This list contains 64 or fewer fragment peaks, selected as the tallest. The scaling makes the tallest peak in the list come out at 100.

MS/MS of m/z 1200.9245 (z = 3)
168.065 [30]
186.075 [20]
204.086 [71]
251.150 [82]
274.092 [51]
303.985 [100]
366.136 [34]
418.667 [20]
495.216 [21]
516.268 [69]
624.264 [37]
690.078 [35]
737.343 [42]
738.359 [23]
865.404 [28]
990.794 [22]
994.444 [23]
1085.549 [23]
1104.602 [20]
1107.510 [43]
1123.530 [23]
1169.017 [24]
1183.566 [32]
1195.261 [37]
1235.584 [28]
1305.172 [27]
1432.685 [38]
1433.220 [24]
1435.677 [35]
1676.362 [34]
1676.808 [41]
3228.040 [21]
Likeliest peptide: LHDEEIQELQAQIQEQHVQIDMDVSKPDLTA
Estimated confidence: very likely, 90%
Molecular formula: C153H246N42O56S | Precursor error: +2.9 ppm | Matched intensity: 41% | Backbone bonds with an ion: 10 of 30 | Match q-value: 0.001 | Protein match: Vimentin (VIM, P48616) | Location: 237-267 | Termini: one end was not made by the enzyme
Marked peaks: 251.150 [b2], 495.216 [b4], 516.268 [y5], 624.264 [b5], 737.343 [b6], 865.404 [b7], 994.444 [b8], 1183.566 [y21 2+], 1195.261 [p-NH3 3+], 1235.584 [b10], 1432.685 [y13], 1435.677 [b24 2+]

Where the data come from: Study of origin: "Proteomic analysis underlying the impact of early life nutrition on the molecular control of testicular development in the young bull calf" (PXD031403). The sample material stems from Bos taurus. The sample: material: testes parenchyma. The protease here was trypsin. Acquisition: HCD on Q Exactive.